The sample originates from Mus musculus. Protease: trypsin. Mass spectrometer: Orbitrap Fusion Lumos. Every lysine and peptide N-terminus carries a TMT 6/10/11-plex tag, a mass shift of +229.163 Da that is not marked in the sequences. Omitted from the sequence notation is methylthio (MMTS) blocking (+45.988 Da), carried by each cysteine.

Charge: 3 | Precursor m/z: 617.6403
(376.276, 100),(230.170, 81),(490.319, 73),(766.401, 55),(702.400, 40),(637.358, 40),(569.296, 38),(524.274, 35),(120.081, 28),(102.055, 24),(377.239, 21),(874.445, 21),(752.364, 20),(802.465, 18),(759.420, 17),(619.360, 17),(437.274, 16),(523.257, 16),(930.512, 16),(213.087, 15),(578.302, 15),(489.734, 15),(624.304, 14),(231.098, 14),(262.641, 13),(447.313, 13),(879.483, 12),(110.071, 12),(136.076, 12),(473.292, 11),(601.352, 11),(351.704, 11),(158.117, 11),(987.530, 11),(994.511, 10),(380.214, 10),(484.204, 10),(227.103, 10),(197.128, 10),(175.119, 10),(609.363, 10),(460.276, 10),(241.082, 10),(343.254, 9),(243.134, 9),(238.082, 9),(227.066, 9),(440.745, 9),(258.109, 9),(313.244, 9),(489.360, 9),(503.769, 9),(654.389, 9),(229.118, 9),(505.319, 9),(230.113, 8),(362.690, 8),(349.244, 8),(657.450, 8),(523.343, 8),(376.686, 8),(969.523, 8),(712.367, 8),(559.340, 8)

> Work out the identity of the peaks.
y(1) +K 376.276; y(2) +N 490.319; y(3) +E 619.360; b(1) +F 377.239; b(2) +M(+15.99) 524.274; b(3) +I 637.358; b(4) +E 766.401; b(5) +L 879.483; b(6) +D 994.511; y(2)-NH3 473.292; y(3)-H2O 601.352; y(4)-H3PO4 702.400; y(4)-H3PO4 2+ 351.704; y(5)-H3PO4 759.420; y(5)-H3PO4 2+ 380.214; y(6)-H3PO4 874.445; y(7)-H3PO4 987.530; b(2)-CH4SO 460.276; b(6)-CH4SO 930.512; a(1) 349.244; a(3) 609.363; int LD 229.118; int IE 243.134; Imm-E 102.055; Imm-F 120.081; cleaved tag 230.170

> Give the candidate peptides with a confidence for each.
#1 FM(+15.99)IELDGT(+79.97)ENK: 0.99